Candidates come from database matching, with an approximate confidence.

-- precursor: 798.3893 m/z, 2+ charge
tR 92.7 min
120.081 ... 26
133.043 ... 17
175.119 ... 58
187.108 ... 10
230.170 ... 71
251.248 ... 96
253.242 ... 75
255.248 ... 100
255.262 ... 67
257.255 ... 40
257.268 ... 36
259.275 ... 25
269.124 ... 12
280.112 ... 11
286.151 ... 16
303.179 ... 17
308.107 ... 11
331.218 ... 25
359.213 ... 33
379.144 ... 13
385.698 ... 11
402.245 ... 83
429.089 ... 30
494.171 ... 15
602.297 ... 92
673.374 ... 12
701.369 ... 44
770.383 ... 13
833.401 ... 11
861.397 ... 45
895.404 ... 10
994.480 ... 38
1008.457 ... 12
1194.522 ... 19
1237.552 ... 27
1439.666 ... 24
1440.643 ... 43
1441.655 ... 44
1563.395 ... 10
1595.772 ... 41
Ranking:
#1 [+229.1629]-EAGDVC[+57.0215]FADVQR: 0.99
PTMs: a TMT 6/10/11-plex tag on the N-terminus and carbamidomethylation on C6
Calculated monoisotopic mass: 1594.7612 Da
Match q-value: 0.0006
Protein match: Serine/arginine-rich splicing factor 9 (A0A3Q2EHH1)
Protein's organism: Cyprinodon variegatus
Measured neutral mass: 1594.764 Da
What each peak is: [(120.081, "F immonium"), (133.043, "C(cam) immonium"), (175.119, "y1"), (230.170, "cleaved tag"), (286.151, "y2-NH3"), (303.179, "y2"), (331.218, "a1"), (359.213, "b1"), (379.144, "C[+57.0215]FA internal"), (402.245, "y3"), (494.171, "C[+57.0215]FAD internal"), (602.297, "b4"), (673.374, "a5"), (701.369, "b5"), (833.401, "a6"), (861.397, "b6"), (895.404, "y7"), (994.480, "y8"), (1008.457, "b7"), (1194.522, "b9"), (1237.552, "y11"), (1595.772, "prec")]

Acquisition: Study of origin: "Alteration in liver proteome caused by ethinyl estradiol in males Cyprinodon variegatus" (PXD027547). Sampled organism(s): Cyprinodon variegatus. Recorded for this sample: run type: fraction series; material: liver; sex: male; TMT mix: 5 ethinyl estradiol 100 ng/L pools and 5 solvent control (DMSO) pools; time: 7 days exposure. Proteins were proteolysed with trypsin. Recorded on LTQ Orbitrap Elite.